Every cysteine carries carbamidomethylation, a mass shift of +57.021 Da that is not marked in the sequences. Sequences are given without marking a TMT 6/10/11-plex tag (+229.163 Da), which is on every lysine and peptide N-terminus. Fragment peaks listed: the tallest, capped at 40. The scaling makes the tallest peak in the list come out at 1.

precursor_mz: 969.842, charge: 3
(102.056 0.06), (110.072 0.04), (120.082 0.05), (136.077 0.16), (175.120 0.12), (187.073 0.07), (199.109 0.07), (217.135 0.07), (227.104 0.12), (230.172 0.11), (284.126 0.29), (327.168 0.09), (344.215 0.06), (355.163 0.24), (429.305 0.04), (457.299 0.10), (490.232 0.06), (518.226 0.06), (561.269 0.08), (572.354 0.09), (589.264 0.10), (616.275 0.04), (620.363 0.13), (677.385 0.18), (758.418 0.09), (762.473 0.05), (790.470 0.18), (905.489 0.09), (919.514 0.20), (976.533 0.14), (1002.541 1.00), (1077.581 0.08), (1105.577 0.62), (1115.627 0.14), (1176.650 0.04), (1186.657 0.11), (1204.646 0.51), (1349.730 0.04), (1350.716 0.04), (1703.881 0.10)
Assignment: NLYGLEGEVPEGAYAIPFGEANIVR
Match probability: 99%
Modified residues: only the fixed ones
Formula: C130[13C]4H204N31[15N]O40
Intensity explained: 94%
Bonds covered: 17 of 24
Protein match: Acetoin:2,6-dichlorophenolindophenol oxidoreductase subunit beta (acoB, P27746)
Taxon: Cupriavidus necator
Order not shown by the fragments: P10-A13, G19-E20, A21-V24
Labelled peaks:
ion	m/z
imm E	102.06
imm F	120.08
imm Y	136.08
y1	175.12
internal EG	187.07
internal PE-CO	199.11
internal PE	227.10
tag ion	230.17
internal PEG	284.13
b1	344.22
internal PEGA	355.16
a2	429.31
b2	457.30
internal PEGAY	518.23
y5	572.35
internal PEGAYA	589.26
internal PFGEAN	616.28
b3	620.36
b4	677.39
y7	758.42
a5	762.47
b5	790.47
y8	905.49
b6	919.51
b7	976.53
y9	1002.54
a8	1077.58
b8	1105.58
y10	1115.63
a9	1176.65
y11	1186.66
b9	1204.65
y12	1349.73
y16	1703.88

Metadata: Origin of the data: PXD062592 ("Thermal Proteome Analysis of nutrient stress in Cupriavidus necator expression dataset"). This sample is of Cupriavidus necator H16 origin. Conditions of this sample: strain: H16; material: cells. Proteins were cut into peptides with trypsin. Note that the instrument was Q Exactive. The software merged each recognised isotope cluster into one peak at charge 1.